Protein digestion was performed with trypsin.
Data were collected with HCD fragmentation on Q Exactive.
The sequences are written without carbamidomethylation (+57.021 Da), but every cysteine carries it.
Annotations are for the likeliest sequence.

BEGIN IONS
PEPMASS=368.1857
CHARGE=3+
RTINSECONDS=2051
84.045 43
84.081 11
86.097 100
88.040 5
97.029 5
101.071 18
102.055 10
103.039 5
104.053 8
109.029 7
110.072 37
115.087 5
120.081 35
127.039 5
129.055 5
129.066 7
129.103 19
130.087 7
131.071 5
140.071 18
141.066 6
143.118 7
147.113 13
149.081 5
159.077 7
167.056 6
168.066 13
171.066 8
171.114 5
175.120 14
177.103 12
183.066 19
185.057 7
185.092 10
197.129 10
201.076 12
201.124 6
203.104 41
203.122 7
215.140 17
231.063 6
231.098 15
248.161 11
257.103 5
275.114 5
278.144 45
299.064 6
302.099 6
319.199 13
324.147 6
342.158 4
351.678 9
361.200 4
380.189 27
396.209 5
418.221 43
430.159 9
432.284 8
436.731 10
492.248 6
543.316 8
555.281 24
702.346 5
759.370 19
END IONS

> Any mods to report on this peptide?
No, none.

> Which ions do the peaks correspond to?
175.120 [y1], 361.200 [y2], 418.221 [y3], 555.281 [y4], 278.144 [y4++], 702.346 [y5], 351.678 [y5++], 759.370 [y6], 380.189 [y6++], 436.731 [y7++], 231.098 [b2], 492.248 [y8-H2O++], 203.104 [a2], 143.118 [int. IG-CO], 171.114 [int. IG], 342.158 [int. GFH], 84.045 [imm(E-H2O)], 86.097 [imm(L/I)], 102.055 [imm(E)], 110.072 [imm(H)], 120.081 [imm(F)]

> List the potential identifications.
TEIGFHGWR [confident, 99%]

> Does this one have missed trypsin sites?
None.